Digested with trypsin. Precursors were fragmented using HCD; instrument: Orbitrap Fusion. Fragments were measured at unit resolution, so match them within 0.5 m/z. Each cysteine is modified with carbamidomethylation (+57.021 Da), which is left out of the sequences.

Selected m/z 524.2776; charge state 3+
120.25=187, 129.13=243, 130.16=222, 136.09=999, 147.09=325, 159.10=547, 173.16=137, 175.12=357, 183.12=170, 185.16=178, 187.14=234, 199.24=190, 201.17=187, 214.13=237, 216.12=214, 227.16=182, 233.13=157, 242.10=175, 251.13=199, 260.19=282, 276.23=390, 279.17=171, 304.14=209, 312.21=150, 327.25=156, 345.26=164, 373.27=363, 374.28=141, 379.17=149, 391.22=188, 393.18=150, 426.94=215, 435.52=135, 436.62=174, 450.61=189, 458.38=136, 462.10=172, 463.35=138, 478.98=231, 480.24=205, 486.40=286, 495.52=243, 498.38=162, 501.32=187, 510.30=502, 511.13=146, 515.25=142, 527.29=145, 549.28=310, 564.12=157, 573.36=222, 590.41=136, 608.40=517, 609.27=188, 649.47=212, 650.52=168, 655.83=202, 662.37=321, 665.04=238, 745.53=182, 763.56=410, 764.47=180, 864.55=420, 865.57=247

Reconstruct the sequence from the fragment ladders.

The precursor, m/z 524.2776 with charge state 3+, has neutral mass 1569.811 Da.

y series, read from the C-terminus, beginning at water plus a proton (19.018):
y1 147.09: +128.07 = K/Q
y2 260.19: +113.10 = L/I
y3 373.27: +113.08 = L/I
y4 486.40: +113.13 = L/I
y5 649.47: +163.07 = Y
y6 763.56: +114.09 = N
y7 864.55: +100.99 = T
How far from the last y ion to MH+? 706.27 = a stretch that the mass alone does not identify

Take a proton (1.007) as the start and read the b series from the N-terminus:
b2 279.17: +278.16 = a gap that may be D + Y, or F + M, or M + M(+15.99) (this step gives no order)
b 393.18: +114.01 = a gap consistent with N, or G + G
b 480.24: +87.06 = S
b 608.40: +128.16 = K/Q

b 608.40 plus y 864.55 differs from the neutral mass plus two protons by 98.88 = V

From these steps alone: {278.16}{114.01}S(K/Q)VTNYLLL(K/Q). L is written for L/I.

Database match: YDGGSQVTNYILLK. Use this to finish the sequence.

YD weighs 278.090, for the gap of 278.16.
GG weighs 114.043, for the gap of 114.01.
Peptide mass: 1569.804 Da (calculated).

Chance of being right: 99%
Peak labels:
- y1-H2O, 129.13
- imm Y, 136.09
- y1, 147.09
- y3²⁺, 187.14
- a2, 251.13
- y2, 260.19
- b2, 279.17
- y3, 373.27
- b4, 393.18
- b5, 480.24
- y4, 486.40
- b6, 608.40
- b6 M+1, 609.27
- y5, 649.47
- y6-H2O, 745.53
- y6, 763.56
- y6 M+1, 764.47
- y7, 864.55
- y7 M+1, 865.57